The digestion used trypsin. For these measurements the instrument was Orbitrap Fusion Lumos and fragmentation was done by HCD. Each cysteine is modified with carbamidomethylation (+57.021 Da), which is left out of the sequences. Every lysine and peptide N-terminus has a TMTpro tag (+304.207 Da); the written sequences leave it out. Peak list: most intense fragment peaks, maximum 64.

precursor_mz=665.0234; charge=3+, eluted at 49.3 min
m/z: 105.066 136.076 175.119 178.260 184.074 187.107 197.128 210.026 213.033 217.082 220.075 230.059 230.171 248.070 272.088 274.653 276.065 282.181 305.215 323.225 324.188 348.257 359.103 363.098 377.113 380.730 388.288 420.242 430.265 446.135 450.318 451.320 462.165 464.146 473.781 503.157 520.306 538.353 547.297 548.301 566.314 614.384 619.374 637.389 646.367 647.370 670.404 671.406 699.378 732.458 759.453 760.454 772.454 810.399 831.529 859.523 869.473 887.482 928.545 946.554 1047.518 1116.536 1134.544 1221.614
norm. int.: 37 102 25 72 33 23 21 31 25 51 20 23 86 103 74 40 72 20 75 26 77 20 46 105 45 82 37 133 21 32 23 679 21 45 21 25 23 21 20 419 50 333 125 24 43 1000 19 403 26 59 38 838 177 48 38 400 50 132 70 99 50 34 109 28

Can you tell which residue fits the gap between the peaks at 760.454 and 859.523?
The spacing comes out at 99.069. That corresponds to valine (V), residue mass 99.068.

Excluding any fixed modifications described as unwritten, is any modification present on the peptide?
No reportable modification.

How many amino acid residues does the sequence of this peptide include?
Residue count: 12.

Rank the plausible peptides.
DQVLVSCDTGYK (confidence 0.99)

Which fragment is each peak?
| m/z | ion |
|---|---|
| 451.320 | y1 |
| 614.384 | y2 |
| 671.406 | y3 |
| 772.454 | y4 |
| 887.482 | y5 |
| 1047.518 | y6 |
| 1134.544 | y7 |
| 420.242 | b1 |
| 548.301 | b2 |
| 647.370 | b3 |
| 760.454 | b4 |
| 859.523 | b5 |
| 946.554 | b6 |
| 1221.614 | b8 |
| 869.473 | y5-H2O |
| 1116.536 | y7-H2O |
| 928.545 | b6-H2O |
| 520.306 | a2 |
| 619.374 | a3 |
| 732.458 | a4 |
| 831.529 | a5 |
| 187.107 | internal VS |
| 217.082 | internal DT |
| 220.075 | internal SC-CO |
| 230.059 | internal SC-H2O |
| 248.070 | internal SC |
| 276.065 | internal CD |
| 359.103 | internal CDT-H2O |
| 363.098 | internal SCD |
| 377.113 | internal CDT |
| 462.165 | internal VSCD |
| 464.146 | internal SCDT |
| 136.076 | imm Y |
| 305.215 | cleaved tag |

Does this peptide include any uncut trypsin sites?
Zero missed sites.